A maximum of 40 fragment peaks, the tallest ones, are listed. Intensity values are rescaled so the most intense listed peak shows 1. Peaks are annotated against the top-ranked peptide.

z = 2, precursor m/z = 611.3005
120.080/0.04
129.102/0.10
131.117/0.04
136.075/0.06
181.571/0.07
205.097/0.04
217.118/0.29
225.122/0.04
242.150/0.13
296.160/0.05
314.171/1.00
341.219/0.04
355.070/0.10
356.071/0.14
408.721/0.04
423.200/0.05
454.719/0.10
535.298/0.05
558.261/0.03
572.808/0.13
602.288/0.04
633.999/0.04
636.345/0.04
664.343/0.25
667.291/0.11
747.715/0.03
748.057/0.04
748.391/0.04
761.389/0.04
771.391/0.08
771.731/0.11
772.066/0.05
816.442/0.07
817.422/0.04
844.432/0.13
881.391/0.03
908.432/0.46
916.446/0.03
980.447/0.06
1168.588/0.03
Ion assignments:
y2 +PT	217.118
y3 +P	314.171
y5 +PM(ox)	558.261
y8 +GHE	881.391
y9 +V	980.447
b2 +IQ	242.150
b3 +V	341.219
b5 +GH	535.298
b6 +E	664.343
b7 +P	761.389
b8 +M(ox)	908.432
b8 2+	454.719
y3-H2O	296.160
b2-NH3	225.122
b8-CH4SO	844.432
a6	636.345
precursor-H2O 2+	602.288
VGHE internal	423.200
Match: IQVGHEPM(ox)PPT
Assignment confidence: 98%
Modified residues: oxidation on M8
Calculated mass: 1220.5860 Da
Intensity explained: 67%
Cleavages seen: 7 of 10
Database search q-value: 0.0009
Protein match: Mitochondrial carrier homolog 1 (MTCH1, Q9NZJ7)
Location: 106-116
Neutral mass: 1220.586 Da
Cleavage: one end was not made by the enzyme
Stretches of unproven order: I1-Q2, G4-H5, P10-T11

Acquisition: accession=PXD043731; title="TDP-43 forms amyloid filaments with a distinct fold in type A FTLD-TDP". The sample under study is from Homo sapiens. Proteins were proteolysed with chymotrypsin. Spectra were recorded on Orbitrap Eclipse using HCD fragmentation.